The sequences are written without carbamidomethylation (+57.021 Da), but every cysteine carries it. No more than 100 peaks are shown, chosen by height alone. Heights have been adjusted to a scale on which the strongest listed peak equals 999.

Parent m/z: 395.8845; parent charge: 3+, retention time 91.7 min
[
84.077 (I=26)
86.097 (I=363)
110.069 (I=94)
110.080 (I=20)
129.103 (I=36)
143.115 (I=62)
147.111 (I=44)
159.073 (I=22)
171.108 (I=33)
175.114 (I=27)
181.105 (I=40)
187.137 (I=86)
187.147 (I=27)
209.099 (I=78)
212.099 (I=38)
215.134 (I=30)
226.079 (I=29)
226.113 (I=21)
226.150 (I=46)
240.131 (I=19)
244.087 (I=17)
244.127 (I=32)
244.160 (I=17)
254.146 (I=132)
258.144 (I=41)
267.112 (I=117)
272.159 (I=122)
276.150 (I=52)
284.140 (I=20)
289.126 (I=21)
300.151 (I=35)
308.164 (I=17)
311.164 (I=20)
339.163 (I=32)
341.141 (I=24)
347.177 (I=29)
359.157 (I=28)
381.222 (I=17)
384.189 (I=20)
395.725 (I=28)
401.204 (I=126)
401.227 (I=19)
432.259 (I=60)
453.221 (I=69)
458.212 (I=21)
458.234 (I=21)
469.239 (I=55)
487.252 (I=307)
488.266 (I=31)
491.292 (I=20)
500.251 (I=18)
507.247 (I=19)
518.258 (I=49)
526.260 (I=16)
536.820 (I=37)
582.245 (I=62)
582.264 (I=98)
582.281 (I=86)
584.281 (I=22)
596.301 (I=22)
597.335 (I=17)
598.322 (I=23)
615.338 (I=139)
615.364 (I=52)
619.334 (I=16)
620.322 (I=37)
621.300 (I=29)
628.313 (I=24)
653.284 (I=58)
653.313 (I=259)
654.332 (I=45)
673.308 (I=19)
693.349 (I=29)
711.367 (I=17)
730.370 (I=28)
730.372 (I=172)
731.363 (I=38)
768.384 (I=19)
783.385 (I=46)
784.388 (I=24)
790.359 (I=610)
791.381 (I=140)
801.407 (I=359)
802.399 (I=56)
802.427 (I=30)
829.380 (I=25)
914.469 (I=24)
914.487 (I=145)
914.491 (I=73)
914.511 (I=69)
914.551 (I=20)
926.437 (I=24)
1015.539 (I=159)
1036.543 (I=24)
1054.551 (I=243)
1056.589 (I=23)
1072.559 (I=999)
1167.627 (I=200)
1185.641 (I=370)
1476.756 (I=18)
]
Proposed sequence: IGTLADKPNEK
P(correct): 0.99
Could also be: none close
Mods: none
Formula: C51H88N14O18
Theoretical neutral mass: 1184.6401 Da
Residues whose order the peaks leave open: P8-N9
Annotation:
* 147.111 = y1
* 276.150 = y2
* 487.252 = y4
* 244.127 = y4++
* 615.338 = y5
* 730.372 = y6
* 801.407 = y7
* 401.204 = y7++
* 914.491 = y8
* 1015.539 = y9
* 1072.559 = y10
* 272.159 = b3
* 129.103 = y1-H2O
* 258.144 = y2-H2O
* 469.239 = y4-H2O
* 597.335 = y5-H2O
* 598.322 = y5-NH3
* 783.385 = y7-H2O
* 1054.551 = y10-H2O
* 254.146 = b3-H2O
* 143.115 = a2
* 244.160 = a3
* 1185.641 = precursor
* 86.097 = L/I immonium
* 784.388 = y7-H2O M+1

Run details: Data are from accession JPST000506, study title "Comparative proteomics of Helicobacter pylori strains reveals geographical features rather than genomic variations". The sample: organism: Helicobacter pylori. Protease for the digest: trypsin.